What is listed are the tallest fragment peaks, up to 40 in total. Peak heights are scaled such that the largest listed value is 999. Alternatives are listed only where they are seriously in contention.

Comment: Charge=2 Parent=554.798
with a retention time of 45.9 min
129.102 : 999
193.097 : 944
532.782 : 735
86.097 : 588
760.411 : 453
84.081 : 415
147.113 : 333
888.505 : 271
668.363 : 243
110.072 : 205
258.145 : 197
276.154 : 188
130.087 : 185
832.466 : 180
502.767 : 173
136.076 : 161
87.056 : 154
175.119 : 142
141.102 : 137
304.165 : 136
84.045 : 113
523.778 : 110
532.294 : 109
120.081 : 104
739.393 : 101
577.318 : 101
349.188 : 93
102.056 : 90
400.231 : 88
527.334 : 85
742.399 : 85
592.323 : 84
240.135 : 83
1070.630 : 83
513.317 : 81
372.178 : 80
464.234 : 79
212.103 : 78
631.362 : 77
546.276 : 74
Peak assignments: {"y1 +K": 147.113, "y2 +E": 276.154, "y5 +ELI": 631.362, "y6 +E": 760.411, "y7 +K": 888.505, "b2 +[+57.0215]-YK": 349.188, "y1-18": 129.102, "y1-17": 130.087, "y2-18": 258.145, "y6-18": 742.399, "a1": 193.097, "int. EEL": 372.178, "E-18 immonium": 84.045, "K-17 immonium": 84.081, "L/I immonium": 86.097, "E immonium": 102.056, "Y immonium": 136.076}
Ranking:
- [+57.0215]-YKEELIEK [0.85]
Formula: C50H81N11O17
Explained intensity: 61%
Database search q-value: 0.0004
From protein: Ribosomal protein uL24-like (RPL26L1, Q9UNX3)
Protein positions: 135-142
Taxon: Homo sapiens
Observed mass: 1107.581 Da
Residues whose order the peaks leave open: E4-I6

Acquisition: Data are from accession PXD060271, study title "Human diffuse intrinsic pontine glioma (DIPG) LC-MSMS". Organism of origin: Homo sapiens. Conditions of this sample: material: cells; extract: anti-Flag immunoprecipitation. The protein sample was treated with trypsin for digestion. Data were collected with HCD fragmentation on Q Exactive HF.